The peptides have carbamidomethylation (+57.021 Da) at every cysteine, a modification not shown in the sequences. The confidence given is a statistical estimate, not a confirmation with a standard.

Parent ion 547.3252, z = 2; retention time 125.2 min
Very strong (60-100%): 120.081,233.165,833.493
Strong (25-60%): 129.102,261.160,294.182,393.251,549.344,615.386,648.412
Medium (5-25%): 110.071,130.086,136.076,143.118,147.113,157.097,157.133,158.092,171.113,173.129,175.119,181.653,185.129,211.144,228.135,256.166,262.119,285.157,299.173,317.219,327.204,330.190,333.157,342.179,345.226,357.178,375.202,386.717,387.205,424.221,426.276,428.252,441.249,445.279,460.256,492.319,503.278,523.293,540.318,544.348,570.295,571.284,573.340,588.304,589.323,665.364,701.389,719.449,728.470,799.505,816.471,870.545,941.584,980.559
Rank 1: LFNAVGVVFK (prob. 99%)
Modifications: none
Theoretical neutral mass: 1092.6332 Da
Mass error: +2.4 ppm
Intensity explained: 58%
Bond coverage: 9 of 9
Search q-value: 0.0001
From protein: Conserved serine rich protein (Rv0991c, O05574)
Residues: 39-48
Precursor neutral mass: 1092.636 Da
Peak assignments: 147.113 y1 | 294.182 y2 | 393.251 y3 | 492.319 y4 | 549.344 y5 | 648.412 y6 | 719.449 y7 | 833.493 y8 | 980.559 y9 | 261.160 b2 | 375.202 b3 | 129.102 y1-H2O | 130.086 y1-NH3 | 816.471 y8-NH3 | 233.165 a2 | 143.118 AV-CO internal | 157.097 VG internal | 171.113 AV internal | 228.135 AVG internal | 256.166 VGV internal | 262.119 FN internal | 285.157 NAV internal | 327.204 AVGV internal | 333.157 FNA internal | 342.179 NAVG internal | 120.081 imm F
Further peaks fit a co-eluting peptide: TTTAVNIAAALAVQGLK (3+, m/z 547.99): 317.219 y3 | 445.279 y4 | 544.348 y5 | 588.304 b6 | 615.386 y6 | 701.389 b7 | 728.470 y7 | 799.505 y8 | 870.545 y9 | 941.584 y10

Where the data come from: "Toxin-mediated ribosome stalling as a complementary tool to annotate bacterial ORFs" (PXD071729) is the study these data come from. Source organism: Mycobacterium tuberculosis H37Rv. Proteins were digested with trypsin. Instrument of acquisition: Orbitrap Eclipse.